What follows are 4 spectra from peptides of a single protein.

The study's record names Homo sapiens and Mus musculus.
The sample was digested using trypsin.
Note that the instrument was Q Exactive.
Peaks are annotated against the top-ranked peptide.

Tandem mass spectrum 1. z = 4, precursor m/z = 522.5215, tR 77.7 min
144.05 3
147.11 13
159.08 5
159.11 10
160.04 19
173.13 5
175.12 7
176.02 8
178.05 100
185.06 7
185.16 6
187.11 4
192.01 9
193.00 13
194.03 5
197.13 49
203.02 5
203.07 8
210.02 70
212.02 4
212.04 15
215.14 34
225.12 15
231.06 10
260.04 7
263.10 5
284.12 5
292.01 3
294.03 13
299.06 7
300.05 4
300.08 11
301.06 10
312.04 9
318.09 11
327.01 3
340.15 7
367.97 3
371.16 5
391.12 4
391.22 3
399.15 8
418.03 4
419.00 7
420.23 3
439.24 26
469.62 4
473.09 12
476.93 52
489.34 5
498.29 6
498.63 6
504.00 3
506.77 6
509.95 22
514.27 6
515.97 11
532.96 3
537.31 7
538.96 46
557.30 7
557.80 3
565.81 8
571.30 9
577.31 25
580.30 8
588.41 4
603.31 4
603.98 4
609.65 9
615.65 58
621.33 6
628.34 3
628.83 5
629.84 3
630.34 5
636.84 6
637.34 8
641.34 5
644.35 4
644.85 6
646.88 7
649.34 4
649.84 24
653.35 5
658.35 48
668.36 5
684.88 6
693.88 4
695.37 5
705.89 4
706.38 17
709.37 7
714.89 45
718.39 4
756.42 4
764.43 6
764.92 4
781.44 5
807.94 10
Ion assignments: 615.65 [y(16)^3]; 476.93 [y(12)^3]; 658.35 [y(11)^2]; 538.96 [y(14)^3]; 714.89 [y(12)^2]; 215.14 [a(2)]; 439.24 [y(11)^3]; 577.31 [y(15)^3]; 649.84 [y(11)-NH3^2]; 509.95 [y(13)^3]; 706.38 [y(12)-NH3^2]; 225.12 [b(2)-H2O]; 318.09 [int(DDS)]; 300.08 [int(DDS-H2O)]; 807.94 [y(14)^2]; 231.06 [int(DD)]; 159.11 [int(SV-CO)]; 203.07 [int(DS)]; 565.81 [y(9)^2]; 185.06 [int(DS-H2O)]; 175.12 [y(1)]; 340.15 [b(3)-H2O]; 764.43 [y(13)^2]; 506.77 [y(8)-NH3^2]; 621.33 [y(10)-NH3^2]; 159.08 [int(TG)]; 630.34 [y(10)^2 13C]; 187.11 [int(SV)]; 705.89 [y(12)-H2O^2]; 649.34 [y(11)-H2O^2]; 420.23 [y(10)^3]; 629.84 [y(10)^2]
Candidates:
1. EIDDSVLGQTGPYRRPQR (confident)

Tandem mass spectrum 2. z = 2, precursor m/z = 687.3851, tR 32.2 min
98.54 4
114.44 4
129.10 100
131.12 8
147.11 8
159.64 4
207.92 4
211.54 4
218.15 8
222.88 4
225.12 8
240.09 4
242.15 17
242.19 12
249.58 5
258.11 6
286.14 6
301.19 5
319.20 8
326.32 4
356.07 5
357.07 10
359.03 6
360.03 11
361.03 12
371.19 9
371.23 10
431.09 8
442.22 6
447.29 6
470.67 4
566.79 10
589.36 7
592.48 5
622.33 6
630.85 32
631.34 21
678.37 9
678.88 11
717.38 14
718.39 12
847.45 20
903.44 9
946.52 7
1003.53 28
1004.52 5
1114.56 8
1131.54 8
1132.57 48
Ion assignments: 129.10 [y(1)-H2O]; 1132.57 [y(11)]; 630.85 [y(12)^2]; 1003.53 [y(10)]; 847.45 [y(8)]; 242.19 [b(2)]; 678.88 [precursor-H2O^2 13C]; 371.23 [b(3)]; 566.79 [y(11)^2]; 678.37 [precursor-H2O^2]; 1114.56 [y(11)-H2O]; 147.11 [y(1)]; 218.15 [y(2)]; 319.20 [y(3)]; 589.36 [y(6)]; 946.52 [y(9)]; 286.14 [int(EGV)]; 447.29 [y(4)]; 622.33 [y(12)-NH3^2]; 301.19 [y(3)-H2O]
Candidates:
1. IKEGVEEAAKTAK (confident)

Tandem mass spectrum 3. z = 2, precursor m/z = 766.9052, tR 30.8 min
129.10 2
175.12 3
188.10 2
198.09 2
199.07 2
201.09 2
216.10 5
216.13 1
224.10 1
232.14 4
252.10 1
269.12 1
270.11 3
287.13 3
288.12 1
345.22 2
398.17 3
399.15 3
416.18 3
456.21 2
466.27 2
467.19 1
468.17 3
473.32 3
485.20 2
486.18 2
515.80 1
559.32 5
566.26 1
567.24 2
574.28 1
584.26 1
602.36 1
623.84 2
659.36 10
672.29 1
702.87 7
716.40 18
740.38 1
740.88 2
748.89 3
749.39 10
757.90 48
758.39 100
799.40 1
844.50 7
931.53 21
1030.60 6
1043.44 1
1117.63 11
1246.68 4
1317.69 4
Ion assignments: 758.39 [precursor-NH3^2]; 757.90 [precursor-H2O^2]; 931.53 [y(9)]; 716.40 [y(7)]; 1117.63 [y(11)]; 659.36 [y(13)^2]; 844.50 [y(8)]; 702.87 [y(14)^2]; 1030.60 [y(10)]; 559.32 [y(11)^2]; 216.10 [b(2)]; 1246.68 [y(12)]; 232.14 [y(2)]; 473.32 [y(4)]; 287.13 [b(3)]; 416.18 [b(4)]; 399.15 [b(4)-NH3]; 398.17 [b(4)-H2O]; 175.12 [y(1)]; 270.11 [b(3)-NH3]; 486.18 [b(5)-NH3]; 623.84 [y(12)^2]; 345.22 [y(3)]; 201.09 [int(AE)]; 198.09 [b(2)-H2O]; 188.10 [a(2)]; 466.27 [y(9)^2]; 485.20 [b(5)-H2O]; 199.07 [b(2)-NH3]; 288.12 [int(SAE)]; 584.26 [b(6)-H2O]; 269.12 [b(3)-H2O]; 216.13 [int(SK)]; 672.29 [b(7)-NH3]; 602.36 [y(5)]; 515.80 [y(10)^2]; 799.40 [b(8)-H2O]
Candidates:
1. QSAESVSKGGEKLGR (confident)

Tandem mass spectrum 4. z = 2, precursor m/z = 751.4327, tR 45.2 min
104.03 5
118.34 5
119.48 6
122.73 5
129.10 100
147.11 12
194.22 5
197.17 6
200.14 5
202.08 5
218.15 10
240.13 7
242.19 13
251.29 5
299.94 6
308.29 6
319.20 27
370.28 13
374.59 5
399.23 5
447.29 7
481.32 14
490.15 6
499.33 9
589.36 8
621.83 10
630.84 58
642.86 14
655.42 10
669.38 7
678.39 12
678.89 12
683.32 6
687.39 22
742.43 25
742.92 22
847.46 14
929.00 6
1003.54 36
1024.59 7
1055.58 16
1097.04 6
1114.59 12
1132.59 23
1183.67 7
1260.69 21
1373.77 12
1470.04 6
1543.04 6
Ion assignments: 129.10 [y(1)-H2O]; 630.84 [y(12)^2]; 1003.54 [y(10)]; 319.20 [y(3)]; 742.43 [precursor-H2O^2]; 1132.59 [y(11)]; 687.39 [y(13)^2]; 742.92 [precursor-NH3^2]; 1260.69 [y(12)]; 1055.58 [b(10)]; 481.32 [b(4)-H2O]; 847.46 [y(8)]; 642.86 [b(12)^2]; 242.19 [b(2)]; 370.28 [b(3)]; 678.89 [b(13)^2 13C]; 147.11 [y(1)]; 678.39 [b(13)^2]; 1114.59 [y(11)-H2O]; 1373.77 [y(13)]; 218.15 [y(2)]; 621.83 [y(12)-H2O^2]; 655.42 [b(6)]; 499.33 [b(4)]; 589.36 [y(6)]; 447.29 [y(4)]; 669.38 [b(13)-H2O^2]; 1183.67 [b(11)]; 200.14 [y(2)-H2O]
Candidates:
1. KIKEGVEEAAKTAK (confident)

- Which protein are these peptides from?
  Mitochondrial import inner membrane translocase subunit TIM44 (TIMM44, O43615, Homo sapiens).

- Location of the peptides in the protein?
  KIKEGVEEAAKTAK (144-157), IKEGVEEAAKTAK (145-157), QSAESVSKGGEKLGR (158-172), EIDDSVLGQTGPYRRPQR (189-206).

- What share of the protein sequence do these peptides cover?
  They account for 47 of the protein's 452 residues (10%).